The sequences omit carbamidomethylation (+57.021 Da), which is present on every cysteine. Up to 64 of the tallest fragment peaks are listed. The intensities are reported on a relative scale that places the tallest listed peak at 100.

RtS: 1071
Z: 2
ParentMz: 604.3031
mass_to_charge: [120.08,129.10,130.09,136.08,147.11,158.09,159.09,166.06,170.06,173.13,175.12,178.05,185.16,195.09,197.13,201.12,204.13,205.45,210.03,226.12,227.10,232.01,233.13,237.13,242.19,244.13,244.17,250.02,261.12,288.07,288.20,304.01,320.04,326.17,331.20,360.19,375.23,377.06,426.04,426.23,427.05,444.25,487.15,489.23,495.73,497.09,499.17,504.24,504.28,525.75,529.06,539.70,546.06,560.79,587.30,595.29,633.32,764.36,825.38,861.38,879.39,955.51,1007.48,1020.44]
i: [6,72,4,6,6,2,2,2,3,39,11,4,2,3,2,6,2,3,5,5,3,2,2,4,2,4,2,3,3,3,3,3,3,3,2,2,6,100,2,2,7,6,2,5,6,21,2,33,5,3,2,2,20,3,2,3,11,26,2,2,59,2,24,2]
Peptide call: SLKDMEESIR (very high)
PTMs: none | Theoretical neutral mass: 1206.5914 Da | Precursor error: +0.2 ppm | Intensity explained: 43% | Backbone bonds with an ion: 9 of 9 | Source protein: Glucosidase 2 subunit beta (PRKCSH, P14314) | Protein positions: 383-392 | Organism: Homo sapiens | Order taken from the database: none
Ion assignments:
- 879.39: y7
- 173.13: a2
- 504.24: y8^2
- 764.36: y6
- 1007.48: y8
- 633.32: y5
- 175.12: y1
- 495.73: y8-17^2
- 444.25: b4
- 201.12: b2
- 375.23: y3
- 504.28: y4
- 244.13: internal KD
- 560.79: y9^2
- 595.29: parent-18^2
- 288.20: y2
- 242.19: internal LK
- 426.23: b4-18
- 861.38: y7-18
- 158.09: y1-17

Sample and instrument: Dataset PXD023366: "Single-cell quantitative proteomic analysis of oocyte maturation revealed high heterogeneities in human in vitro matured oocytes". The sample is from Homo sapiens. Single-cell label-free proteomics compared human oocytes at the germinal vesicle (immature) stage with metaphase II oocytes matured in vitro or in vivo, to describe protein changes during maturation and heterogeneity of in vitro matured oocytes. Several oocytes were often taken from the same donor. Sample details: material: oocyte (single cell); time: metaphase II; treatment: in vivo maturation. Proteolytic enzyme: trypsin. The instrument was Q Exactive HF, and the fragmentation method was HCD.